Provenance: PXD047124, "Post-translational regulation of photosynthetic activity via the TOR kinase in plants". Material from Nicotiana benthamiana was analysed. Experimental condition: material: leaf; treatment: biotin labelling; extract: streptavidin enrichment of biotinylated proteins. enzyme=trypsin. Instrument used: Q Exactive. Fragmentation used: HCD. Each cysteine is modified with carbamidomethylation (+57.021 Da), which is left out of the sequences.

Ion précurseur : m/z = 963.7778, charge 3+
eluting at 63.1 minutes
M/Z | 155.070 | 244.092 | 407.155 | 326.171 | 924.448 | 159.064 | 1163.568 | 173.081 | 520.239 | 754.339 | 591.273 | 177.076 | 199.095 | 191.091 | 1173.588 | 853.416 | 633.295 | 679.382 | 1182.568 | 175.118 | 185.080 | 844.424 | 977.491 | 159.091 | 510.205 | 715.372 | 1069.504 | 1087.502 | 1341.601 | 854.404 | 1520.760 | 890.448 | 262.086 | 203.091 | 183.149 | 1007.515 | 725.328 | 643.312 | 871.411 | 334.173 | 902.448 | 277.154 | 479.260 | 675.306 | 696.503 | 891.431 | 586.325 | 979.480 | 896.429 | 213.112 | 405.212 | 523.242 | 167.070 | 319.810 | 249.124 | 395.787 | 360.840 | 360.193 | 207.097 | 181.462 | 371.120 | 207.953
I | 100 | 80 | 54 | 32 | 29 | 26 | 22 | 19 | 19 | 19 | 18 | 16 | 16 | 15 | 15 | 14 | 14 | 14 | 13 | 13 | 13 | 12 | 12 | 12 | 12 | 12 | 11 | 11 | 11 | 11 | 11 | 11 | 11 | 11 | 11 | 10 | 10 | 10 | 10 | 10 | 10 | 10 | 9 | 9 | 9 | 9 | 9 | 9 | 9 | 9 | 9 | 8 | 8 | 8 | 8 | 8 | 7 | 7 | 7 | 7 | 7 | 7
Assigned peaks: 207.097 y2 +TS, 244.092 b2 +DQ, 407.155 b3 +Y, 520.239 b4 +I, 591.273 b5 +A, 754.339 b6 +Y, 924.448 b8 +VA, 1087.502 b9 +Y, 1069.504 b9-H2O, 326.171 internal PLD, 334.173 internal AYV, 405.212 internal QYI, 586.325 internal PLDLF
Best candidate: DQYIAYVAYPLDLFEEGSVTNM[Oxidation]FTS (prob. 85%); else DQYIAYVAYP[Oxidation]LDLFEEGSVTNMFTS (prob. 5%)
Same sequence; the site is what is uncertain.
Molecular formula: C132H189N27O44S | Monoisotopic mass: 2888.3102 Da | Matched intensity: 32% | Backbone bonds with an ion: 8 of 24 | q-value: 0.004